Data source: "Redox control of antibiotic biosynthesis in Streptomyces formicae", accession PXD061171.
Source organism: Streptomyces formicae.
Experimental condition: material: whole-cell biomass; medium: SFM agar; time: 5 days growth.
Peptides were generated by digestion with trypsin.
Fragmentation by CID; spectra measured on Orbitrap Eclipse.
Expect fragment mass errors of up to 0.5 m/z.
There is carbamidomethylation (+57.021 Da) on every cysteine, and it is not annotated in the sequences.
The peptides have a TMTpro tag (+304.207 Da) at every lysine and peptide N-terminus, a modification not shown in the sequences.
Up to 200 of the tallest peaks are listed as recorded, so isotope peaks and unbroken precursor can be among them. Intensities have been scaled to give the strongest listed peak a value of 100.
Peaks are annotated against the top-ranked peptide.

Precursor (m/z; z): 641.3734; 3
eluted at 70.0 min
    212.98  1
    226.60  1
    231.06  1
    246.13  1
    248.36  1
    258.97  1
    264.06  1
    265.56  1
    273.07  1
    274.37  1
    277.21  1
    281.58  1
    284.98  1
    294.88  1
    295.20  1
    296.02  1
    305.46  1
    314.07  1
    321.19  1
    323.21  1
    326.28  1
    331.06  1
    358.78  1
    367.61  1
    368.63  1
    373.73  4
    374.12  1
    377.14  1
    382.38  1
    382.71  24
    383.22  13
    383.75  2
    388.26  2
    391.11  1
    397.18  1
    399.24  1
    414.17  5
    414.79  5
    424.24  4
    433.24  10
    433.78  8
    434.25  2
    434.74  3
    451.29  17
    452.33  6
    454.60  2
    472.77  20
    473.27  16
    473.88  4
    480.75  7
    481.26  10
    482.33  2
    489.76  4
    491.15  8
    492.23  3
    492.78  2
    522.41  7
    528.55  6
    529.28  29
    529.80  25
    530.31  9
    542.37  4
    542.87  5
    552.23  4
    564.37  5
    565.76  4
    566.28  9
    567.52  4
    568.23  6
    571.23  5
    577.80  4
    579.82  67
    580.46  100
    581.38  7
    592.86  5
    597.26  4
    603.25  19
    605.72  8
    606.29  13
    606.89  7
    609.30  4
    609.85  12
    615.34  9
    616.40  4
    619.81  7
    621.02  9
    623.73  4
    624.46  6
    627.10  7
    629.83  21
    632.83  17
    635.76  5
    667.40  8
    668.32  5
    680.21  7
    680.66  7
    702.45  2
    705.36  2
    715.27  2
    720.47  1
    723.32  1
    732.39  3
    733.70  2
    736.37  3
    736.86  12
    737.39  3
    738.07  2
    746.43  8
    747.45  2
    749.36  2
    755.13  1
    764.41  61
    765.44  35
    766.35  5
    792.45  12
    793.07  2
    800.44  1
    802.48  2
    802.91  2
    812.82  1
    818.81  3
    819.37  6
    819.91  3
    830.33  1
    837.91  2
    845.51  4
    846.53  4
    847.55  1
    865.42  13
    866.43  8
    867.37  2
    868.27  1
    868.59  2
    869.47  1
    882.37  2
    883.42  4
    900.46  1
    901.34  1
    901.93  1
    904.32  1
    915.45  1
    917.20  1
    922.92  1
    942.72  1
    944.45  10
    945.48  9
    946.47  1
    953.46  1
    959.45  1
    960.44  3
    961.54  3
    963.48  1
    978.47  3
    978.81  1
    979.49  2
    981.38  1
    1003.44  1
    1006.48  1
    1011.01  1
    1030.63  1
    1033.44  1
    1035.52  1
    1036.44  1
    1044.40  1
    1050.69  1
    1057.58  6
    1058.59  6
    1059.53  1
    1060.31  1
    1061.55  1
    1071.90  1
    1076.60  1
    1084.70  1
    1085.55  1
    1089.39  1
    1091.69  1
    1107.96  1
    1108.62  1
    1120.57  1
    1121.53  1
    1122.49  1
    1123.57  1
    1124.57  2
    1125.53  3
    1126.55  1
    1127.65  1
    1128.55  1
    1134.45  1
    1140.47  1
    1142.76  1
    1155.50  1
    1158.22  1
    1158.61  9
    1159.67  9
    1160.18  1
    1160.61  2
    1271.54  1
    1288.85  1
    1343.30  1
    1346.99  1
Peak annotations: y1 +K = 451.29, y2 +D = 566.28, y3 +T = 667.40, y4 +P = 764.41, y4²⁺ = 382.71, y5 +T = 865.42, y6 +L = 978.47, y6²⁺ = 489.76, b2 +GE = 491.15, b5 +PGS = 732.39, b6 +L = 845.51, b7 +V = 944.45, b7²⁺ = 472.77, b8 +L = 1057.58, b8²⁺ = 529.28, b9 +T = 1158.61, b9²⁺ = 579.82, b12²⁺ +PTD = 736.86, y4-H2O = 746.43, y1-H2O or y5²⁺ = 433.24, y6-NH3²⁺ or y6-H2O²⁺ = 481.26, y1 iso1 = 452.33, b2 iso1 = 492.23, y4 iso1 = 765.44, y5 iso1 = 866.43
Sequence: GEPGSLVLTPTDK
ID confidence: confident
Not ruled out: n/a
Modified residues: only the fixed ones
Elemental formula: C73[13C]14H146N16[15N]4O27
Share of listed intensity explained: 38%
Cleavages seen: 9 of 12
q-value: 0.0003
Species: Streptomyces formicae
Precursor neutral mass: 1921.098 Da
Stretches of unproven order: G1-E2, P3-S5